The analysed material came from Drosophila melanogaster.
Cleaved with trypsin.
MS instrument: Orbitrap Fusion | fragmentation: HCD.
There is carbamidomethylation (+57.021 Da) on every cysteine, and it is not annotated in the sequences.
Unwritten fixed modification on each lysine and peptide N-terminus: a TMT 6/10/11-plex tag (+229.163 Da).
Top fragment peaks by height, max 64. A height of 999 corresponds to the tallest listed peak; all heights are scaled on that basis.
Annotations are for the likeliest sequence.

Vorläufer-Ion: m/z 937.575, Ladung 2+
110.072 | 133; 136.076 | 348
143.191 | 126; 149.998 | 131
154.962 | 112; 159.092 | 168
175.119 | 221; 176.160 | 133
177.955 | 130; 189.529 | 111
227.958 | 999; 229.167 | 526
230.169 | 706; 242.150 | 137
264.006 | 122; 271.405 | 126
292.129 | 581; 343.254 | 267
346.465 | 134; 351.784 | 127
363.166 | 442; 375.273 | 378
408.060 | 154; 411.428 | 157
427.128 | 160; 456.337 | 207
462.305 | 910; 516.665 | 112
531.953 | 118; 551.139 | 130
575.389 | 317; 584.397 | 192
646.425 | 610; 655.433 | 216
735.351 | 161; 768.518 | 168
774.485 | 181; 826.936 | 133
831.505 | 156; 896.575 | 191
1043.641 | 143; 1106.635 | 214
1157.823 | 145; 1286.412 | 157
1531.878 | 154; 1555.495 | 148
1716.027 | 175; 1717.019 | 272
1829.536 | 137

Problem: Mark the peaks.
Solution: 175.12: y1 +R | 831.51: y7 | 1106.64: y9 +QF | 343.25: b1 +I | 456.34: b2 +L | 584.40: b3 +Q | 655.43: b4 +A | 768.52: b5 +I | 896.58: b6 +Q | 1043.64: b7 +F | 230.17: intact tag

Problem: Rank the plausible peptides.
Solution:
- ILQAIQFPFLVSLR (0.99)

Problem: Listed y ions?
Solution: y1, y7 and y9.

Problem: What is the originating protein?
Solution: cAMP-dependent protein kinase catalytic subunit 1 (Pka-C1, P12370), residues 97 to 110.

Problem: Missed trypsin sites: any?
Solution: The peptide contains none.

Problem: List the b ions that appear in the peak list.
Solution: b1, b2, b3, b4, b5, b6 and b7.